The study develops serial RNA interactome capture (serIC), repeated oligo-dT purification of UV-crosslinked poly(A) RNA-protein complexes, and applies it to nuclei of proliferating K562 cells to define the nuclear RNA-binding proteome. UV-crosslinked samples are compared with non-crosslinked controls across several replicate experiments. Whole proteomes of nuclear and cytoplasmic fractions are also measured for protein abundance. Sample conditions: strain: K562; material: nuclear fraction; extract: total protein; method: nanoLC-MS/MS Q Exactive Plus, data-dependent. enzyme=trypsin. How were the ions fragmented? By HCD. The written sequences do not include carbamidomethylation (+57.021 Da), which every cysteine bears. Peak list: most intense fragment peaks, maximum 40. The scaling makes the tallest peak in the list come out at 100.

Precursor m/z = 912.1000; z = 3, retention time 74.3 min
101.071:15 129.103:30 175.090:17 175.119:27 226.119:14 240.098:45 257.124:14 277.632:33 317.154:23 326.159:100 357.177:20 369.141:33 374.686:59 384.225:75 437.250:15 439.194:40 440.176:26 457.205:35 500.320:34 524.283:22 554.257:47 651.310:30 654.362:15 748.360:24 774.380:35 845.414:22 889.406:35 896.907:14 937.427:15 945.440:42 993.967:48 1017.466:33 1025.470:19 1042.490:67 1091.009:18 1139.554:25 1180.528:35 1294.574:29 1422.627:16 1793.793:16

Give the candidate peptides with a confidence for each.
QQEAPPPPPPATTQNYQDSYSYVR
Probability: 99%

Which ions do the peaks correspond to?
175.119 y1
437.250 y3
524.283 y4
774.380 y6
889.406 y7
1017.466 y8
1180.528 y9
1294.574 y10
1422.627 y11
896.907 y15²⁺
945.440 y16²⁺
993.967 y17²⁺
1042.490 y18²⁺
1091.009 y19²⁺
1139.554 y20²⁺
257.124 b2
457.205 b4
554.257 b5
651.310 b6
748.360 b7
845.414 b8
240.098 b2-NH3
369.141 b3-NH3
439.194 b4-H2O
440.176 b4-NH3
101.071 a1

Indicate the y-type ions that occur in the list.
y1, y3, y4, y6, y7, y8, y9, y10, y11, y15, y16, y17, y18, y19 and y20.